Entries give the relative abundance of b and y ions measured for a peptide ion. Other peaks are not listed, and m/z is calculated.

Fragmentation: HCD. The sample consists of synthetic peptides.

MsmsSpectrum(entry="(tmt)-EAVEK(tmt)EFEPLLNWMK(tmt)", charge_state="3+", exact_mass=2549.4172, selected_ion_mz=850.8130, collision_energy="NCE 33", peaks={710.890: (100, "b8^2"), 376.276: (50, "y1"), 1130.659: (44, "y7"), 807.438: (38, "y4"), 929.522: (38, "b12^2"), 815.958: (35, "b10^2"), 920.523: (32, "y5"), 572.834: (29, "b6^2"), 507.316: (26, "y2"), 646.369: (26, "b7^2"), 872.500: (26, "b11^2"), 693.396: (15, "y3"), 759.416: (15, "b9^2"), 508.313: (12, "b5^2"), 658.361: (12, "b4"), 529.318: (9, "b3"), 947.039: (9, "y11^2"), 1259.702: (9, "y8"), 1420.772: (9, "b8")})

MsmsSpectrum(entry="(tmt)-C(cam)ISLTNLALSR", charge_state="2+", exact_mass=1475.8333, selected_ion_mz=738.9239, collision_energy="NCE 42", peaks={390.201: (100, "b1"), 175.119: (74, "y1"), 918.492: (51, "b6"), 590.317: (49, "b3"), 503.285: (31, "b2"), 703.401: (30, "b4"), 804.449: (23, "b5"), 974.563: (23, "y9"), 262.151: (16, "y2"), 446.272: (15, "y4"), 1087.647: (15, "y10"), 1031.576: (12, "b7"), 774.447: (11, "y7"), 375.235: (10, "y3"), 673.399: (9, "y6"), 559.356: (8, "y5"), 887.531: (8, "y8"), 1102.613: (8, "b8")})

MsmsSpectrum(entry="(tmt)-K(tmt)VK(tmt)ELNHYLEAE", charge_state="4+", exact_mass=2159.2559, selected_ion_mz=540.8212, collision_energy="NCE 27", peaks={512.999: (100, "b7^3"), 567.354: (40, "b8^3"), 648.062: (35, "b10^3"), 148.060: (31, "y1"), 219.098: (26, "y2"), 605.048: (24, "b9^3"), 671.742: (14, "b11^3"), 467.313: (12, "b6^3"), 348.140: (4, "y3"), 768.995: (4, "b7^2"), 700.466: (3, "b6^2"), 461.224: (2, "y4"), 391.604: (1, "b4^3"), 429.299: (1, "b5^3")})

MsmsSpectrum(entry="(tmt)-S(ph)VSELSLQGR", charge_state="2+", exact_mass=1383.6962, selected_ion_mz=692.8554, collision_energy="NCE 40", peaks={175.119: (100, "y1"), 673.399: (71, "y6"), 889.474: (67, "y8"), 397.169: (46, "b1"), 988.542: (46, "y9"), 560.315: (41, "y5"), 232.140: (34, "y2"), 360.199: (29, "y3"), 473.283: (26, "y4"), 802.442: (26, "y7"), 712.312: (24, "b4"), 825.396: (7, "b5")})

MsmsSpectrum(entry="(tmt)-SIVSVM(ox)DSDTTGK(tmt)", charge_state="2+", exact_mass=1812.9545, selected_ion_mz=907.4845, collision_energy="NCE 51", peaks={317.202: (100, "b1"), 430.286: (48, "b2"), 529.355: (22, "b3"), 433.297: (19, "y2"), 616.387: (13, "b4"), 534.345: (10, "y3"), 376.276: (7, "y1"), 635.393: (6, "y4"), 750.419: (2, "y5"), 715.455: (1, "b5"), 837.452: (1, "y6")})

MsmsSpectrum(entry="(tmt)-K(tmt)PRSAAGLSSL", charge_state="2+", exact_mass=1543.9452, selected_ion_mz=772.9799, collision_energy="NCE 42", peaks={587.428: (100, "b1"), 958.532: (58, "y10"), 563.858: (55, "b7^2"), 219.134: (42, "y2"), 663.917: (38, "b9^2"), 620.401: (32, "b8^2"), 132.102: (30, "y1"), 707.433: (25, "b10^2"), 535.348: (18, "b6^2"), 306.166: (12, "y3"), 499.829: (12, "b5^2"), 1126.710: (10, "b7"), 705.378: (5, "y8")})

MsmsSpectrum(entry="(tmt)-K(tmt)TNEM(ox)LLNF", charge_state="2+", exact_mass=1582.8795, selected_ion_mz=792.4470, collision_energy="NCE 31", peaks={652.886: (100, "b7^2"), 596.344: (96, "b6^2"), 709.908: (72, "b8^2"), 539.802: (62, "b5^2"), 466.284: (23, "b4^2"), 280.129: (14, "y2"), 931.561: (10, "b4"), 587.428: (9, "b1"), 1078.597: (9, "b5"), 1191.681: (9, "b6"), 1304.765: (8, "b7"), 802.519: (5, "b3"), 166.086: (3, "y1"), 393.213: (3, "y3"), 688.476: (2, "b2"), 506.297: (1, "y4")})

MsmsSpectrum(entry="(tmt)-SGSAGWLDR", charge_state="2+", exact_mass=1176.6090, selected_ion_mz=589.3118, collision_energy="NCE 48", peaks={175.119: (100, "y1"), 589.309: (59, "y4"), 461.256: (25, "b3"), 532.293: (23, "b4"), 317.202: (10, "b1"), 646.331: (8, "y5"), 374.224: (7, "b2"), 290.146: (6, "y2"), 717.368: (5, "y6"), 775.394: (4, "b6"), 861.421: (3, "y8"), 403.230: (2, "y3"), 1003.505: (2, "b8")})

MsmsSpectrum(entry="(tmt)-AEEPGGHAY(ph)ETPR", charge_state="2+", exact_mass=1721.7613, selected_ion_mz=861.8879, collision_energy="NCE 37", peaks={559.292: (100, "b3"), 430.250: (67, "b2"), 1164.483: (63, "y10"), 272.172: (52, "y2"), 301.207: (37, "b1"), 373.219: (24, "y3"), 454.227: (23, "b7^2"), 611.261: (19, "b9^2"), 770.388: (19, "b6"), 489.746: (18, "b8^2"), 175.119: (17, "y1"), 675.782: (17, "b10^2"), 907.447: (17, "b7"), 816.329: (15, "y6"), 978.484: (12, "b8"), 953.388: (10, "y7"), 1010.409: (10, "y8"), 713.367: (9, "b5"), 726.306: (9, "b11^2"), 582.745: (8, "y10^2"), 1548.657: (7, "b12"), 656.345: (6, "b4"), 1350.557: (6, "b10"), 502.262: (5, "y4"), 1293.526: (5, "y11"), 1451.604: (5, "b11"), 745.292: (4, "y5"), 1221.514: (3, "b9")})

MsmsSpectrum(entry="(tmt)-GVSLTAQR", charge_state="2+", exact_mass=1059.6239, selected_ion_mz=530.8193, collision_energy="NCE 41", peaks={175.119: (100, "y1"), 473.292: (54, "b3"), 687.424: (52, "b5"), 586.376: (42, "b4"), 287.192: (22, "b1"), 386.260: (21, "b2"), 758.461: (21, "b6"), 675.378: (17, "y6"), 374.215: (10, "y3"), 303.178: (7, "y2"), 588.346: (6, "y5"), 774.447: (6, "y7"), 475.262: (5, "y4")})

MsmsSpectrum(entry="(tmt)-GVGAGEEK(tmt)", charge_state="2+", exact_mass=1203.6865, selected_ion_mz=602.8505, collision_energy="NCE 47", peaks={376.276: (100, "y1"), 287.192: (86, "b1"), 443.282: (48, "b3"), 386.260: (44, "b2"), 700.383: (34, "b6"), 505.318: (33, "y2"), 819.441: (30, "y6"), 514.319: (28, "b4"), 571.340: (22, "b5"), 691.382: (19, "y4"), 829.425: (18, "b7"), 762.419: (14, "y5")})

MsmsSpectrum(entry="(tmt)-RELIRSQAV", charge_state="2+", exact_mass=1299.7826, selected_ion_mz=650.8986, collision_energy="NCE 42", peaks={492.811: (100, "b6^2"), 915.526: (92, "y8"), 386.271: (69, "b1"), 449.295: (63, "b5^2"), 786.483: (61, "y7"), 592.359: (49, "b8^2"), 189.123: (41, "y2"), 556.841: (41, "b7^2"), 118.086: (37, "y1"), 741.482: (37, "b4"), 628.398: (29, "b3"), 560.315: (25, "y5"), 515.314: (22, "b2"), 371.245: (16, "b4^2")})

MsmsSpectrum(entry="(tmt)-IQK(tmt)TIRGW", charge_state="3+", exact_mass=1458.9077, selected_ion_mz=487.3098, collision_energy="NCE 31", peaks={559.338: (100, "y7^2"), 521.855: (83, "b5^2"), 465.313: (75, "b4^2"), 414.789: (37, "b3^2"), 262.119: (30, "y2"), 343.254: (24, "b1"), 205.097: (21, "y1"), 495.308: (14, "y6^2"), 632.352: (13, "y5"), 471.313: (8, "b2"), 418.220: (6, "y3"), 531.304: (6, "y4")})